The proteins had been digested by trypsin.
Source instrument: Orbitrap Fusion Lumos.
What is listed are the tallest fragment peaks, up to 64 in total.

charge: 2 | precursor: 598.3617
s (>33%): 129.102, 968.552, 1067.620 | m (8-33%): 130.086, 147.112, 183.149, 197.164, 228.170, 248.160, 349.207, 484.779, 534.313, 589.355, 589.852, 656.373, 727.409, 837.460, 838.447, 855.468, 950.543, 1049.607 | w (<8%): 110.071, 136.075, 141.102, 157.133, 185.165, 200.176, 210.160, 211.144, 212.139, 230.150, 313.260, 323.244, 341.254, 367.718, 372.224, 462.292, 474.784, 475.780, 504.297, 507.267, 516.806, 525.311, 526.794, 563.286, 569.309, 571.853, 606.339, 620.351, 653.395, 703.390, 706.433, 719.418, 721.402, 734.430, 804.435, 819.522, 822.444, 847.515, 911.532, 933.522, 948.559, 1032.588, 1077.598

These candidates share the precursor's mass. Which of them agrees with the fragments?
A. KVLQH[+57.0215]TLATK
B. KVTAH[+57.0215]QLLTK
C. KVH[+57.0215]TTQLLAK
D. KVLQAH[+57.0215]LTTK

KVLQAH[+57.0215]LTTK, option D. Compare the matched b and y ions: 14 for A, 11 for B, 8 for C and 20 for D.

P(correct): 0.90
Peak labels: 147.11 -> y1; 248.16 -> y2; 349.21 -> y3; 462.29 -> y4; 656.37 -> y5; 727.41 -> y6; 855.47 -> y7; 968.55 -> y8; 484.78 -> y8²⁺; 1067.62 -> y9; 534.31 -> y9²⁺; 228.17 -> b2; 341.25 -> b3; 734.43 -> b6; 367.72 -> b6²⁺; 847.52 -> b7; 948.56 -> b8; 474.78 -> b8²⁺; 1049.61 -> b9; 525.31 -> b9²⁺; 129.10 -> y1-H2O; 130.09 -> y1-NH3; 230.15 -> y2-H2O; 837.46 -> y7-H2O; 838.45 -> y7-NH3; 950.54 -> y8-H2O; 210.16 -> b2-H2O; 211.14 -> b2-NH3; 323.24 -> b3-H2O; 1032.59 -> b9-NH3; 200.18 -> a2; 313.26 -> a3; 706.43 -> a6; 819.52 -> a7; 589.36 -> prec-H2O²⁺; 589.85 -> prec-NH3²⁺; 507.27 -> internal-LQAH[+57.0215]; 110.07 -> imm(H)